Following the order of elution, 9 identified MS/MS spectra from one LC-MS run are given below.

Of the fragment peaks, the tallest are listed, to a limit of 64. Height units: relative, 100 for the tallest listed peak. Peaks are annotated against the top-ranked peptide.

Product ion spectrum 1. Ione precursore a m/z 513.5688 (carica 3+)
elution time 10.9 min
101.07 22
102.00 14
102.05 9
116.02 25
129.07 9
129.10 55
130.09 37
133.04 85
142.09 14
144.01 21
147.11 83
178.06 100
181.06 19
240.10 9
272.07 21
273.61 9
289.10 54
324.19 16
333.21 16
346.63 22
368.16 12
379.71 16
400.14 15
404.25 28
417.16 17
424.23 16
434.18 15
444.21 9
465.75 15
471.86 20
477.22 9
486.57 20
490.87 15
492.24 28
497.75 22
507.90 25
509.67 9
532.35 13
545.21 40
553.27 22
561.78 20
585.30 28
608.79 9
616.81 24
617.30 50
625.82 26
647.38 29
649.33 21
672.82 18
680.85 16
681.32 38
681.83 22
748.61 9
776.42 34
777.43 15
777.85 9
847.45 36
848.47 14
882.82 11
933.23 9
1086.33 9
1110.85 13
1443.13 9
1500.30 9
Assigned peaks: 147.11 y1; 333.21 y3; 404.25 y4; 532.35 y5; 647.38 y6; 324.19 y6²⁺; 776.42 y7; 847.45 y8; 424.23 y8²⁺; 497.75 y9²⁺; 561.78 y10²⁺; 625.82 y11²⁺; 289.10 b2; 417.16 b3; 545.21 b4; 129.10 y1-H2O; 130.09 y1-NH3; 379.71 y7-H2O²⁺; 465.75 y9-CH4SO²⁺; 616.81 y11-H2O²⁺; 617.30 y11-NH3²⁺; 681.32 y12-NH3²⁺; 272.07 b2-NH3; 400.14 b3-NH3; 133.04 a1; 101.07 imm(Q); 102.05 imm(E)
Potential peptides:
1. C[Carbamidomethyl]QQQM[Oxidation]AEDKASVK	0.99
Elemental formula: C60H103N19O24S2
Calculated mass: 1537.6865 Da
Cleavages seen: 10 of 12
Protein: NF-kappa-B essential modulator (IKBKG, Q9Y6K9)

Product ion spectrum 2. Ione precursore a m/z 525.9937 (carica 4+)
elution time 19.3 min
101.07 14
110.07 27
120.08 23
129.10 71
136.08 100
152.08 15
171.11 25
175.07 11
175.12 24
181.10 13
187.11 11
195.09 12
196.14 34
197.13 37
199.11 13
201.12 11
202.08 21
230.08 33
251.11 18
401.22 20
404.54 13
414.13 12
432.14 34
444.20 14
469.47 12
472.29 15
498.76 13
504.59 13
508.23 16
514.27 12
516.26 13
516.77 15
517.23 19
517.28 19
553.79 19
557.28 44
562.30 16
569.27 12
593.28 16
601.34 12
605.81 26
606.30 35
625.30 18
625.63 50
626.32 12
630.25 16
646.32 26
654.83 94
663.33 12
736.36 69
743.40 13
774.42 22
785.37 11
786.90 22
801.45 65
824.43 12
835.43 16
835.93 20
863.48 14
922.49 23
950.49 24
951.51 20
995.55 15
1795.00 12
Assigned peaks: 175.12 y1; 401.22 y6²⁺; 626.32 y10²⁺; 654.83 y11²⁺; 736.36 y12²⁺; 557.28 y14³⁺; 230.08 b2; 432.14 b4; 646.32 y11-NH3²⁺; 414.13 b4-H2O; 202.08 a2; 171.11 PT-CO internal; 181.10 PT-H2O internal; 195.09 GH internal; 199.11 PT internal; 101.07 imm(Q); 110.07 imm(H); 136.08 imm(Y)
Potential peptides:
1. NDSDPTYGQQGHPNTWKR	0.90
Elemental formula: C89H129N29O31
Calculated mass: 2099.9409 Da
Cleavages seen: 7 of 17
Protein: Lipoma-preferred partner (LPP, Q93052)

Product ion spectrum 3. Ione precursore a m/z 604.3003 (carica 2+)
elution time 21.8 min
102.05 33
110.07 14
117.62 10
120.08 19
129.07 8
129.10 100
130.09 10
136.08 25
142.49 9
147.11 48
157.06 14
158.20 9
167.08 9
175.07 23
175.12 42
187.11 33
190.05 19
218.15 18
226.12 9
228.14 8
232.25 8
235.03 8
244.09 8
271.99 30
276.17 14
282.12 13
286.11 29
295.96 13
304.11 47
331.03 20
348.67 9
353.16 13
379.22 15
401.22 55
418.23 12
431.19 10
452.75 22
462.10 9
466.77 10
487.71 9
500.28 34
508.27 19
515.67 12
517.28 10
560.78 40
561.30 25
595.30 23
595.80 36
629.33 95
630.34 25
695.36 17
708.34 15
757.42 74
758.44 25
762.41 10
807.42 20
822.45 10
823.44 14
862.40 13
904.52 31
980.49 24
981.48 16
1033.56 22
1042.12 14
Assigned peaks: 175.12 y1; 401.22 y3; 500.28 y4; 629.33 y5; 757.42 y6; 379.22 y6²⁺; 452.75 y7²⁺; 517.28 y8²⁺; 560.78 y9²⁺; 175.07 b2; 304.11 b3; 508.27 y8-H2O²⁺; 157.06 b2-H2O; 286.11 b3-H2O; 595.30 precursor-H2O²⁺; 102.05 imm(E); 120.08 imm(F)
Potential peptides:
1. SSEFKEVPER	0.99
Elemental formula: C52H82N14O19
Calculated mass: 1206.5881 Da
Cleavages seen: 8 of 9
Protein: Interferon regulatory factor 9 (IRF9, Q00978)

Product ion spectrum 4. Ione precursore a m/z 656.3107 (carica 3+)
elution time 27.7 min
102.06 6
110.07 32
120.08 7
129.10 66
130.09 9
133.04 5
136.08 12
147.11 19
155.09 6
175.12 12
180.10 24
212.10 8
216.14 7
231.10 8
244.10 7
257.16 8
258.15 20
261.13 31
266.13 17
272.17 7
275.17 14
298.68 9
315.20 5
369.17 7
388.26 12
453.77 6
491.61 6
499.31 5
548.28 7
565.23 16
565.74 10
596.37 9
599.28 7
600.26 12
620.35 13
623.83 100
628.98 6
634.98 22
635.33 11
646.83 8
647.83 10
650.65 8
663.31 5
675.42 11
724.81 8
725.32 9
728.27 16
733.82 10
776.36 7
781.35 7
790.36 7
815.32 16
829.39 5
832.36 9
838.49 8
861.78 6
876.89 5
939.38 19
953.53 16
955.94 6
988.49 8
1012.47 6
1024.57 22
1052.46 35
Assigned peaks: 147.11 y1; 275.17 y2; 388.26 y3; 266.13 b2; 728.27 b6; 565.23 b10²⁺; 129.10 y1-H2O; 130.09 y1-NH3; 258.15 y2-NH3; 634.98 precursor-CH4SO³⁺; 102.06 imm(E); 110.07 imm(H); 136.08 imm(Y)
Potential peptides:
1. HQM[Oxidation]AEDSKADYSSILQK	0.90
Elemental formula: C82H131N23O31S
Calculated mass: 1965.9102 Da
Cleavages seen: 6 of 16
Protein: Formin-binding protein 1 (FNBP1, Q96RU3)

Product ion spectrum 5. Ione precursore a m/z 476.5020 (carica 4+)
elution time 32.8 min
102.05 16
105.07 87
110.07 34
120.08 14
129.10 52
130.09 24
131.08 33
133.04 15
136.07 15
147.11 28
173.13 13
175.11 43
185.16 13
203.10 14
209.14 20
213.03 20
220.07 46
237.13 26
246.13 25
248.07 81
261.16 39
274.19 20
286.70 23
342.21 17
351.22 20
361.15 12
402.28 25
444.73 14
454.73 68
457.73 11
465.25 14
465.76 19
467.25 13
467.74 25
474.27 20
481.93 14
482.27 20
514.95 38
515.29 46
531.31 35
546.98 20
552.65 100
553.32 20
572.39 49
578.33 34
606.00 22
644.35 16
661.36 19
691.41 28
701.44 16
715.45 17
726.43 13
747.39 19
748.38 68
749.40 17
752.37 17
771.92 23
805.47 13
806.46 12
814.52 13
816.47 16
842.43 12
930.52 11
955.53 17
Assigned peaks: 274.19 y2; 402.28 y3; 572.39 y5; 286.70 y5²⁺; 701.44 y6; 351.22 y6²⁺; 465.76 y8²⁺; 644.35 y11²⁺; 481.93 y12³⁺; 771.92 y13²⁺; 514.95 y13³⁺; 552.65 y14³⁺; 606.00 y15³⁺; 248.07 b2; 361.15 b3; 342.21 y6-H2O²⁺; 220.07 a2; 102.05 imm(E); 133.04 imm(C(cam)); 482.27 y12³⁺ isotope; 515.29 y13³⁺ isotope
Potential peptides:
1. SC[Carbamidomethyl]LVRPLM[Oxidation]NDEGLKVR	0.99
Elemental formula: C79H139N25O25S2
Calculated mass: 1901.9815 Da
Cleavages seen: 10 of 15
Protein: Aldehyde dehydrogenase, dimeric NADP-preferring (ALDH3A1, P30838)

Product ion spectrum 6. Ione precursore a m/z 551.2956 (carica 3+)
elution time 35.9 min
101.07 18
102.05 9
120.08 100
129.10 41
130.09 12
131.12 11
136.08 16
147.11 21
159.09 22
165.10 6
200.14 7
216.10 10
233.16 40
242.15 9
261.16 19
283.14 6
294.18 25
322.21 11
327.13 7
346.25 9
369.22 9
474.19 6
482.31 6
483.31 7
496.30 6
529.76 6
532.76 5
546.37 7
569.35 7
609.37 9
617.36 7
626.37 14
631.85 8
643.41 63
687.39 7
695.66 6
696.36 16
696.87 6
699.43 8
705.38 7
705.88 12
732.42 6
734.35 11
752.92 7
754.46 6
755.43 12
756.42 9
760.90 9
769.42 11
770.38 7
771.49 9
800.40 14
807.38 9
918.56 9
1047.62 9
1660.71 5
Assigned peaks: 147.11 y1; 346.25 y3; 546.37 y5; 643.41 y6; 322.21 y6²⁺; 631.85 y11²⁺; 696.36 y12²⁺; 752.92 y13²⁺; 261.16 b2; 129.10 y1-H2O; 130.09 y1-NH3; 233.16 a2; 200.14 AK internal; 216.10 SQ internal; 369.22 PSIA internal; 101.07 imm(Q); 102.05 imm(E); 120.08 imm(F)
Potential peptides:
1. FLESQEFQPSIAKK	0.99
Elemental formula: C76H118N18O23
Calculated mass: 1650.8617 Da
Cleavages seen: 7 of 13
Protein: Serine/threonine-protein phosphatase 2A 56 kDa regulatory subunit epsilon isoform (PPP2R5E, Q16537)

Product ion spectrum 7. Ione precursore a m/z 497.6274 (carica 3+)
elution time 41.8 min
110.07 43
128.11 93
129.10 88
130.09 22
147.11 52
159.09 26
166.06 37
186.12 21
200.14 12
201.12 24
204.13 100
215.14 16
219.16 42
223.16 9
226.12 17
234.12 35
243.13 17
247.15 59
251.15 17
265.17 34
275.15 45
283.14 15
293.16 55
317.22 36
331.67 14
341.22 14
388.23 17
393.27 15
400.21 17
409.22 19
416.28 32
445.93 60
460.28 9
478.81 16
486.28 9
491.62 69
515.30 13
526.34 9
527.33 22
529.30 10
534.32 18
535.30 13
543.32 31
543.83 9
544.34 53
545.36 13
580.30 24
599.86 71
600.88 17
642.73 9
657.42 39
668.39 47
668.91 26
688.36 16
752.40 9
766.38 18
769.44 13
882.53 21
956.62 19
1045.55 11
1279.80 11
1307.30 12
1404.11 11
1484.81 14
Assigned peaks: 147.11 y1; 204.13 y2; 317.22 y3; 416.28 y4; 544.34 y5; 657.42 y6; 393.27 y7²⁺; 543.32 y10²⁺; 599.86 y11²⁺; 668.39 y12²⁺; 445.93 y12³⁺; 293.16 b2; 129.10 y1-H2O; 130.09 y1-NH3; 186.12 y2-H2O; 882.53 y8-NH3; 275.15 b2-H2O; 388.23 b3-H2O; 409.22 b7-NH3²⁺; 529.30 b9-H2O²⁺; 128.11 a1; 265.17 a2; 491.62 precursor-H2O³⁺; 215.14 LE-CO internal; 223.16 HL-CO internal; 243.13 LE internal; 251.15 HL internal; 110.07 imm(H)
Potential peptides:
1. [Acetyl]-LHLEGNKLQVLGK	0.99
Elemental formula: C67H115N19O19
Calculated mass: 1489.8617 Da
Cleavages seen: 10 of 12
Protein: Leucine-rich alpha-2-glycoprotein (LRG1, P02750)

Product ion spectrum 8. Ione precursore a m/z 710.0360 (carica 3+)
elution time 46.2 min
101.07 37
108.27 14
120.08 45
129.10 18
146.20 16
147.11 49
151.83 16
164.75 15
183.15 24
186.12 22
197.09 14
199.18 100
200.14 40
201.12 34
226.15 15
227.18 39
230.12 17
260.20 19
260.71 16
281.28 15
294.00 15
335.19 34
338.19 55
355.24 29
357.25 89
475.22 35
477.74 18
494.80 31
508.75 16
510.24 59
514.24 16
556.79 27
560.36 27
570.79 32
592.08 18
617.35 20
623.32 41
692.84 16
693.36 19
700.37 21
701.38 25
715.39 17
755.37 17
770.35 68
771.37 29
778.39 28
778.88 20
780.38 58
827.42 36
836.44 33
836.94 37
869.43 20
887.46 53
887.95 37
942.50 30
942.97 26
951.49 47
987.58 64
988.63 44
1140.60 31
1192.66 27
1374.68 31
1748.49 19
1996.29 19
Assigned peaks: 338.19 y2; 510.24 y4; 623.32 y5; 770.35 y6; 869.43 y7; 780.38 y14²⁺; 227.18 b2; 355.24 b3; 771.37 y14-H2O²⁺; 887.46 b17-NH3²⁺; 199.18 a2; 101.07 imm(Q); 120.08 imm(F)
Potential peptides:
1. LLQTIGKGEFGDVM[Oxidation]LGDYR	0.90
Elemental formula: C94H150N24O30S
Calculated mass: 2127.0670 Da
Cleavages seen: 8 of 18
Protein: Tyrosine-protein kinase CSK (CSK, P41240)

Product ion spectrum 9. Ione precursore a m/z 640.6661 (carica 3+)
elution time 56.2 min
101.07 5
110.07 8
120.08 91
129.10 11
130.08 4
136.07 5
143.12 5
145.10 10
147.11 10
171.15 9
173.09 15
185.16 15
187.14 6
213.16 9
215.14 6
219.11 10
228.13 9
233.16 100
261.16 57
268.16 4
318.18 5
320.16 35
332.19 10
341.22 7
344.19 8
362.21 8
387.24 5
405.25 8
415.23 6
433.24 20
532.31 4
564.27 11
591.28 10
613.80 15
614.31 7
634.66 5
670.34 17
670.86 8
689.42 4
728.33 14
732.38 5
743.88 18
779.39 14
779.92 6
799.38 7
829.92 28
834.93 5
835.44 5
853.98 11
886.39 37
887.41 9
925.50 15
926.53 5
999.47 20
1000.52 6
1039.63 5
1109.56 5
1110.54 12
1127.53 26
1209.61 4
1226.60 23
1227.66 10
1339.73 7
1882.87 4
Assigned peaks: 147.11 y1; 591.28 y5; 728.33 y6; 886.39 y8; 999.47 y9; 1127.53 y10; 564.27 y10²⁺; 1226.60 y11; 613.80 y11²⁺; 670.34 y12²⁺; 743.88 y13²⁺; 779.39 y14²⁺; 261.16 b2; 362.21 b3; 433.24 b4; 829.92 b15²⁺; 129.10 y1-H2O; 130.08 y1-NH3; 344.19 b3-H2O; 415.23 b4-H2O; 233.16 a2; 634.66 precursor-NH3³⁺; 145.10 TA-CO internal; 173.09 TA internal; 185.16 LV-CO internal; 187.14 LT-CO internal; 213.16 LV internal; 215.14 LT internal; 219.11 AF internal; 228.13 VQ internal; 320.16 TAF internal; 332.19 AFL internal; 101.07 imm(Q); 110.07 imm(H); 120.08 imm(F)
Potential peptides:
1. FLTAFLVQISAHSDQNK as its M+1 isotope	0.90
Elemental formula: C87H135N23O26
Calculated mass: 1917.9949 Da
Cleavages seen: 12 of 16
Protein: Rho GTPase-activating protein 1 (ARHGAP1, Q07960)

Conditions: Sample: Homo sapiens. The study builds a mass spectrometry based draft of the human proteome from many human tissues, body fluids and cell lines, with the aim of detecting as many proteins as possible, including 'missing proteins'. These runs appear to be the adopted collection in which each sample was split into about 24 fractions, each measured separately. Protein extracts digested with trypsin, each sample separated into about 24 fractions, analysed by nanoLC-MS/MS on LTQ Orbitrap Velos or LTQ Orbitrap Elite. The protein sample was treated with trypsin for digestion. Acquired with HCD fragmentation.